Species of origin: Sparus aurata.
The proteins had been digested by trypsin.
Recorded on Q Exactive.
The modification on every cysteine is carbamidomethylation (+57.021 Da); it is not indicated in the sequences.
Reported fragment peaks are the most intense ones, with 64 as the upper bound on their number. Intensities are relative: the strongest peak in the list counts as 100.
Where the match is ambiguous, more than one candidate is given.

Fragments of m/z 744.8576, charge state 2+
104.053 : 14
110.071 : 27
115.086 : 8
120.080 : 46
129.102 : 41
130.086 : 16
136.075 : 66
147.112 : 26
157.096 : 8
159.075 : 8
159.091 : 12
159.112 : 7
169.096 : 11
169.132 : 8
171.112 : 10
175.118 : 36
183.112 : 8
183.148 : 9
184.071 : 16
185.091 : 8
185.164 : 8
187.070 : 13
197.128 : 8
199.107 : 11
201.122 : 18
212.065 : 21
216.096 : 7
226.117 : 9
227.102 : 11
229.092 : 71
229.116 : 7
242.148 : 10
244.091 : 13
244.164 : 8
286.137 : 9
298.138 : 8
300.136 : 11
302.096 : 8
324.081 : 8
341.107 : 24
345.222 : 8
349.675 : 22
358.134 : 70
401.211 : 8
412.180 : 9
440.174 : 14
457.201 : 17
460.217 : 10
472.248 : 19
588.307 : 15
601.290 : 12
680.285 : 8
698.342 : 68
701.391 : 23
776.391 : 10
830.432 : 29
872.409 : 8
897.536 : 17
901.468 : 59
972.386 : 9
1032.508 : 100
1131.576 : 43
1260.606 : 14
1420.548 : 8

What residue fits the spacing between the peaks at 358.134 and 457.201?
The peaks are 99.067 apart, matching valine (V) with residue mass 99.068.

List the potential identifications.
{"NNEVMAELNEVAR": "confident, 99%"}

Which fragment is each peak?
| m/z | ion |
|---|---|
| 175.118 | y1 |
| 345.222 | y3 |
| 588.307 | y5 |
| 701.391 | y6 |
| 830.432 | y7 |
| 901.468 | y8 |
| 1032.508 | y9 |
| 1131.576 | y10 |
| 229.092 | b2 |
| 358.134 | b3 |
| 457.201 | b4 |
| 212.065 | b2-NH3 |
| 341.107 | b3-NH3 |
| 440.174 | b4-NH3 |
| 171.112 | internal VA |
| 201.122 | internal EV-CO |
| 216.096 | internal NE-CO |
| 229.116 | internal EV |
| 244.091 | internal NE |
| 104.053 | imm. M |
Further peaks fit a co-eluting peptide: KDDGTYYEFGEDIPEAPER/3 at m/z 744.33, with y3 401.211, y4 472.248, y5 601.290, b6 680.285, y6 698.342, b8 972.386, b12 1420.548